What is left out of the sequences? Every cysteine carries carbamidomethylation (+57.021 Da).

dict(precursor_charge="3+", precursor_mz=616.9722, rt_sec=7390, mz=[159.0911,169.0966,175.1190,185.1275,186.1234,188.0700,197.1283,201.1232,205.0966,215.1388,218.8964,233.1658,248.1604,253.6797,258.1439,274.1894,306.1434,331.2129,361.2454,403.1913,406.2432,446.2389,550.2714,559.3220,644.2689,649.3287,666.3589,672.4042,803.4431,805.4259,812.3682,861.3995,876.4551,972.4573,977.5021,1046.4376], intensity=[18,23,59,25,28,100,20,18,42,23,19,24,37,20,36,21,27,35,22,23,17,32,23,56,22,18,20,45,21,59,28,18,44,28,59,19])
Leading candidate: GPADM[Oxidation]VGPAYAMLLDGVR
Confidence: 0.98
Molecular formula: C80H129N21O25S2; Theoretical neutral mass: 1847.8910 Da; Error: +2.0 ppm; Bonds covered: 9 of 17; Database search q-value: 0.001; Source protein: Competence-damage protein (Rmet_2064, Q1LLN3); Position in protein: 240-257; Observed mass: 1847.895 Da; Residues whose order the peaks leave open: G1-G7, P8-A9, Y10-A11
Peak annotations:
- 175.1190: y1
- 559.3220: y5
- 672.4042: y6
- 331.2129: y3
- 446.2389: y4
- 812.3682: b9
- 306.1434: AYA internal
- 644.2689: b7
- 274.1894: y2
- 803.4431: y7

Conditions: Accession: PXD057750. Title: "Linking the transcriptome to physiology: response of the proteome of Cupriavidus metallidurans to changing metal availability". Organism: Cupriavidus metallidurans CH34. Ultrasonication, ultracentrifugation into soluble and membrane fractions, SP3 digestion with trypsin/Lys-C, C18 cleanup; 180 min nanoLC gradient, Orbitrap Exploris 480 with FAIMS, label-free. Recorded for this sample: medium: Tris-buffered mineral salt medium with sodium gluconate. The proteins had been digested by trypsin. Note that the data were acquired on Orbitrap Exploris 480 with HCD fragmentation.